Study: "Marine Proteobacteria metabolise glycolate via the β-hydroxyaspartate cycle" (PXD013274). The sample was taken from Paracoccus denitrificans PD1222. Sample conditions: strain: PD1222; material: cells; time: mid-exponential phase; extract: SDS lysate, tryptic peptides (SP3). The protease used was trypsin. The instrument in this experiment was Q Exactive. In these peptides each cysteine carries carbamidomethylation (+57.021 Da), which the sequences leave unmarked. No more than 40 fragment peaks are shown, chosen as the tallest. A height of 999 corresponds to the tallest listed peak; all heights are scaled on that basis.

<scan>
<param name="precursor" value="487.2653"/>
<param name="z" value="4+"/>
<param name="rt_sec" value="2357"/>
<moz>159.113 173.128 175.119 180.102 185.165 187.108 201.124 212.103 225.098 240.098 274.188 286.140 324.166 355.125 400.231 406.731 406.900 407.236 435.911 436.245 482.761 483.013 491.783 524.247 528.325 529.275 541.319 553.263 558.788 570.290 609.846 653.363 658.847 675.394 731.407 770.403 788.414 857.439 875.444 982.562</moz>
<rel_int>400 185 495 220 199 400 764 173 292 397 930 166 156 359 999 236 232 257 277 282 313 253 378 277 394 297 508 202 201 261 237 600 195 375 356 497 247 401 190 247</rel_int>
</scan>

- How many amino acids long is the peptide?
  17 amino acid residues.

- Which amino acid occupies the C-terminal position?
  Arginine (R).

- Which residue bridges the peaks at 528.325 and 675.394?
  Observed 147.069, residue mass 147.068, matched to phenylalanine (F).

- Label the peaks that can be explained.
  y1 at 175.119 | y3 at 400.231 | y4 at 528.325 | y5 at 675.394 | y6++ at 406.731 | y8 at 982.562 | y8++ at 491.783 | y9++ at 541.319 | y10++ at 609.846 | y10+++ at 406.900 | y11++ at 653.363 | y11+++ at 435.911 | y13++ at 731.407 | b2-NH3 at 240.098 | b3-NH3 at 355.125 | b5-H2O at 524.247 | p-H2O++++ at 482.761 | p-NH3++++ at 483.013 | internal-VS-CO at 159.113 | internal-VS at 187.108 | internal-SH at 225.098 | internal-DIG at 286.140 | internal-VSH at 324.166 | y10+++ 13C at 407.236 | y11+++ 13C at 436.245

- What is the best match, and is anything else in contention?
  QQDIGVSHVGLHFKPQR
Confidence: very high, 99%
Could also be: none found

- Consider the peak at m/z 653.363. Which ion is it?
  m/z 653.363 is identified as y11++, representing the last 11 residues (SHVGLHFKPQR), charge 2+.

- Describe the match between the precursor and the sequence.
  Computed m/z 487.2643, giving +2.0 ppm error.

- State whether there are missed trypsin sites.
  Zero missed sites.

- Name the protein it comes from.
  Luciferase family protein (Pden_0230, A1AYK0), residues 308 to 324.